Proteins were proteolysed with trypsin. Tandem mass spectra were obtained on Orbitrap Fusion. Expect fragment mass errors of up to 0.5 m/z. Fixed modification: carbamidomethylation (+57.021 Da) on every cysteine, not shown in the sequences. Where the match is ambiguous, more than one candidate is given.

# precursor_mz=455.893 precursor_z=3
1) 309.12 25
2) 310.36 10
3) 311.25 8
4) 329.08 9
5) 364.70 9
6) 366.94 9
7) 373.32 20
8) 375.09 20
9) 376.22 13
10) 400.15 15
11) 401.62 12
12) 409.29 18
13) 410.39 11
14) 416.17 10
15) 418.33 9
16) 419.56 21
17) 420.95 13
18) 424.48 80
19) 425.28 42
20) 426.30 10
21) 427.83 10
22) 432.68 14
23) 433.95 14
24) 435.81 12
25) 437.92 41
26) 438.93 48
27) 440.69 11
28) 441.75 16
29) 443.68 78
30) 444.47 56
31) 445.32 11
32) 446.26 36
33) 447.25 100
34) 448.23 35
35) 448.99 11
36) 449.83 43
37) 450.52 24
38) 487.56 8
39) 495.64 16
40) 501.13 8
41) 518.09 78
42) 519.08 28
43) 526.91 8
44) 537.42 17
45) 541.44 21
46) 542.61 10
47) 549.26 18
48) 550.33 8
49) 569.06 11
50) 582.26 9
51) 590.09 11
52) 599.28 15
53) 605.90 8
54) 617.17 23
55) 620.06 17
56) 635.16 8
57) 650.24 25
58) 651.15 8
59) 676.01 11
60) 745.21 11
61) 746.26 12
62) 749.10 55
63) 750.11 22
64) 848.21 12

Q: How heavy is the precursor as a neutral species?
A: Neutral mass: 1364.657 Da; formula: (m/z − 1.00728) × 3.

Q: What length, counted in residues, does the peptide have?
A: 13 residues.

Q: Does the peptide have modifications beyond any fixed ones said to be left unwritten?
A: Modifications to report: none.

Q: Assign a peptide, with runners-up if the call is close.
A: SQDFAAEVAAQTK, probability 0.99

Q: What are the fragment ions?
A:
* 309.12 = y(6)(2+)
* 375.09 = b(7)(2+)
* 409.29 = y(8)(2+)
* 424.48 = b(8)(2+)
* 447.25 = y(4)
* 448.23 = y(4) iso1
* 449.83 = precursor-18(3+)
* 495.64 = b(10)(2+)
* 501.13 = y(5)-17
* 518.09 = y(5)
* 519.08 = y(5) iso1
* 617.17 = y(6)
* 620.06 = b(6)
* 746.26 = y(7)
* 749.10 = b(7)
* 750.11 = b(7) iso1
* 848.21 = b(8)

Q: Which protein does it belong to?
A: Elongation factor Ts, mitochondrial (EFTS, A0A8T2V4G2), residues 280 to 292.